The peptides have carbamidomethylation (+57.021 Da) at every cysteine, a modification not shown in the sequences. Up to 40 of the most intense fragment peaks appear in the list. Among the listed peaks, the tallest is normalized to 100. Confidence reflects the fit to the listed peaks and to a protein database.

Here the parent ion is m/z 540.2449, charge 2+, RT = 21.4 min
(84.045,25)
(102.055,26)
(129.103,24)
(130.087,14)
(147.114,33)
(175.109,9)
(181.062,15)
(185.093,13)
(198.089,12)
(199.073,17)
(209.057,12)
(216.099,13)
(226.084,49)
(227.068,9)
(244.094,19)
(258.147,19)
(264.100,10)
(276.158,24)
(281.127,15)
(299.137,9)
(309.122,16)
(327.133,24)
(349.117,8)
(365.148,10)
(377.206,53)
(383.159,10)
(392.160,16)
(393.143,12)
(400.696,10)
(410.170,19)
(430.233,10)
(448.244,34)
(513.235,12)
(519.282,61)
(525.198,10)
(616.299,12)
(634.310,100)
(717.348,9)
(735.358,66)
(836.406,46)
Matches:
#1 ENTTDAATEK | very strong, 99%
Formula: C42H70N12O21 | Theoretical neutral mass: 1078.4778 Da | Mass error: -2.4 ppm | Backbone bonds with an ion: 8 of 9 | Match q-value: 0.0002 | Precursor neutral mass: 1078.475 Da
Assigned peaks:
mz,ion
84.045,Imm-E-H2O
102.055,a1
129.103,y1-H2O
130.087,y1-NH3
147.114,y1
216.099,a2
226.084,b2-H2O
227.068,b2-NH3
244.094,b2
258.147,y2-H2O
276.158,y2
327.133,b3-H2O
377.206,y3
430.233,y4-H2O
448.244,y4
519.282,y5
616.299,y6-H2O
634.310,y6
717.348,y7-H2O
735.358,y7
836.406,y8

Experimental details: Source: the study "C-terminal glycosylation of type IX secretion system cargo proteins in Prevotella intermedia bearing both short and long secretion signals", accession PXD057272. Sample: Prevotella intermedia ATCC 25611 = DSM 20706. Recorded for this sample: strain: ATCC 25611; medium: brain-heart infusion and tryptic soy broth with hemin, vitamin K and cysteine; time: 24 h growth. Protease used: trypsin. The mass spectrometer used for acquisition was Orbitrap Fusion Lumos.